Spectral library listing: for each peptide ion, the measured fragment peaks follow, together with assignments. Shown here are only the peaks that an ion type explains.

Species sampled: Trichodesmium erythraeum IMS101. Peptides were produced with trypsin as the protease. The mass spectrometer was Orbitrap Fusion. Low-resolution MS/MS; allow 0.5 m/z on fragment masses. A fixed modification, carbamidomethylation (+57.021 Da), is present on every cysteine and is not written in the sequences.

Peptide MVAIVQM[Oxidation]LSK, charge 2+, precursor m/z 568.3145
	129.14: 7.9 "y1-H2O"
	147.04: 10.2 "y1"
	203.10: 100.0 "a2"
	231.01: 48.5 "b2"
	234.10: 8.9 "y2"
	302.12: 31.2 "b3"
	347.15: 10.5 "y3"
	494.26: 10.4 "y4"
	604.20: 7.7 "y5-H2O"
	605.17: 14.0 "y5-NH3"
	622.21: 21.2 "y5"
	721.27: 41.9 "y6"
	722.25: 10.1 "y6 isotope"
	834.35: 15.1 "y7"
	905.40: 50.1 "y8"
	906.40: 12.5 "y8 isotope"
Match confidence: confident